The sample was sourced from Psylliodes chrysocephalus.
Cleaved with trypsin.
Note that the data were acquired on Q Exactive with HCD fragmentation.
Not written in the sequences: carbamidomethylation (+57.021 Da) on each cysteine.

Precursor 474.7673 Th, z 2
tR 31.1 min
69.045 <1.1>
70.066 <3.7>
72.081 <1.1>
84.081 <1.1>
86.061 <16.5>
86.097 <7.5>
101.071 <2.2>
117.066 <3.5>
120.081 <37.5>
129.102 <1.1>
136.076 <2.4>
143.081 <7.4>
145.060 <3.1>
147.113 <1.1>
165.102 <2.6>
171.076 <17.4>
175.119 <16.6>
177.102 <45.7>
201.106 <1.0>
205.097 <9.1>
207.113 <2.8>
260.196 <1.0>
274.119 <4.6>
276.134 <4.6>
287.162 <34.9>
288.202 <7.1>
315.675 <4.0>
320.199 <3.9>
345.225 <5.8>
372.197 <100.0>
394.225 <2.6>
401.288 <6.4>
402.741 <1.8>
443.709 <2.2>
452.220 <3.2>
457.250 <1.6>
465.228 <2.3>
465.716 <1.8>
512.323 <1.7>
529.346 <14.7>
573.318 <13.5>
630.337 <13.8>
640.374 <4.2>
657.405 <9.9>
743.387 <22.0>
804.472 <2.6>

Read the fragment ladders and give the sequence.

The neutral mass of the precursor (m/z 474.7673, 2+) is 947.520 Da.

Starting from water plus a proton (19.018), the y series reads from the C-terminus:
y1 175.119: +156.101 = R
y2 288.202: +113.083 = L/I
y3 401.288: +113.086 = L/I
y4 529.346: +128.058 = Q
y5 657.405: +128.059 = Q
y6 804.472: +147.067 = F
Interval from the last y ion to the full peptide (MH+): 144.06 = a gap (could be G + S, in either order)

What the steps support is (144.06 Da)FQQLLR; they leave the rest open. Read L as L or I.

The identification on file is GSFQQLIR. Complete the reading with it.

GS accounts for the 144.06 gap (calc. 144.053).
The whole peptide comes to 947.519 Da, against 947.520 measured.

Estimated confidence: high, 99%
Peak assignments: immonium L/I = 86.097 | immonium Q = 101.071 | a2 = 117.066 | immonium F = 120.081 | b2 = 145.060 | y1 = 175.119 | b3-H2O = 274.119 | y2 = 288.202 | y6-NH3++ = 394.225 | y3 = 401.288 | y6++ = 402.741 | y4-NH3 = 512.323 | y4 = 529.346 | y5-NH3 = 640.374 | y5 = 657.405 | y6 = 804.472